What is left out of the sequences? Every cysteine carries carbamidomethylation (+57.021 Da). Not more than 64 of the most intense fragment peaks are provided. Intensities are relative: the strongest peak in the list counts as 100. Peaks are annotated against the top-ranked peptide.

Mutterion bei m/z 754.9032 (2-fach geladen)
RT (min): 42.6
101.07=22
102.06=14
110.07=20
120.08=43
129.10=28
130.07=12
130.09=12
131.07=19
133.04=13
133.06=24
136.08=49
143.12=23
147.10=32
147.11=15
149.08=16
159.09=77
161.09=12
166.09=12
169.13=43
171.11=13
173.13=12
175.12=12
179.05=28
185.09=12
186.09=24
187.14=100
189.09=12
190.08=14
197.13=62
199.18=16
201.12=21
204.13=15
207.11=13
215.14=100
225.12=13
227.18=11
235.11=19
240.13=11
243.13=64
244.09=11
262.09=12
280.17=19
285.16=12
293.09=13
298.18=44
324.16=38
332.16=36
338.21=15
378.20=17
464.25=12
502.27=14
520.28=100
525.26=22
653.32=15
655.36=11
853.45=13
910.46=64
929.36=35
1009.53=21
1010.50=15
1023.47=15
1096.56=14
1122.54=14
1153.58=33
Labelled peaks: 101.07 -> immonium Q, 102.06 -> a1, 120.08 -> immonium F, 129.10 -> y1-H2O, 130.09 -> y1-NH3, 147.11 -> y1, 204.13 -> y2, 215.14 -> a2, 225.12 -> b2-H2O, 243.13 -> b2, 338.21 -> b3-H2O, 378.20 -> y4, 525.26 -> y5, 653.32 -> y6, 853.45 -> y8, 910.46 -> y9, 1009.53 -> y10, 1096.56 -> y11, 1153.58 -> y12
Matches:
1. ELLGSVGSLQFSSGK, firm
Mods: none | Formula: C66H109N17O23 | Error: +2.4 ppm | Explained intensity: 32% | Bonds covered: 11 of 14 | Precursor neutral mass: 1507.792 Da | Order taken from the database: E1-L2, S8-L9

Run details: Derived from Arabidopsis thaliana. Conditions of this sample: material: anthers; time: flower stage 12-15; genotype: wild type; extract: anti-FLAG immunoprecipitation. Proteins were cut into peptides with trypsin. Acquired on LTQ with HCD.